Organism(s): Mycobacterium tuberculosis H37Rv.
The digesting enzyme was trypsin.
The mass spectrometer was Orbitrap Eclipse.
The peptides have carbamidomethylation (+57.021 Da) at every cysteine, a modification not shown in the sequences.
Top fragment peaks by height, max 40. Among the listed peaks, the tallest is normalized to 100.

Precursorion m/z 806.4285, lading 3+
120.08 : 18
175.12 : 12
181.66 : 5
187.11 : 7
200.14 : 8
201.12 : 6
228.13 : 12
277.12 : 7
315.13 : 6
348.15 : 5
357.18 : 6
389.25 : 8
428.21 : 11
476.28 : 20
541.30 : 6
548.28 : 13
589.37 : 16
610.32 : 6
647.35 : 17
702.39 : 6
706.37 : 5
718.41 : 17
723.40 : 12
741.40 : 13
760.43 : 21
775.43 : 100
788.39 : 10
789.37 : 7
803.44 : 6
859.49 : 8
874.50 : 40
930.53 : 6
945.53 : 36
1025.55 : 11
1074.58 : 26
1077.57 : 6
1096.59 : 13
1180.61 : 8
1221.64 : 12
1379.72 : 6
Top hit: AAQDLLELANTSLM(ox)AVLVSQASR
Confidence: high, 90%
Could also be: none
Molecular formula: C102H177N29O36S | Monoisotopic mass: 2416.2632 Da | Error: +0.2 ppm | Share of listed intensity explained: 15% | Bond coverage: 7 of 22 | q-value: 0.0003 | Protein match: HTH-type transcriptional regulator Mce2R (mce2R, P9WMG5) | Residues: 217-239 | Organism: Mycobacterium tuberculosis | Observed mass: 2416.264 Da | Residues whose order the peaks leave open: A1-L13, S19-S22
Annotated peaks: y1 (175.12); y5 (548.28); y6 (647.35); y7 (760.43); y8 (859.49); y9 (930.53); y10 (1077.57)
Likely interfering peptide: LNEALTVVEAGTFEAVGEISTLR [z=3] - b2 (228.13); b3 (357.18); y3 (389.25); b4 (428.21); y4 (476.28); b5 (541.30); y5 (589.37); y6 (718.41); y7 (775.43); y8 (874.50); y9 (945.53); y10 (1074.58); y11 (1221.64); y13 (1379.72)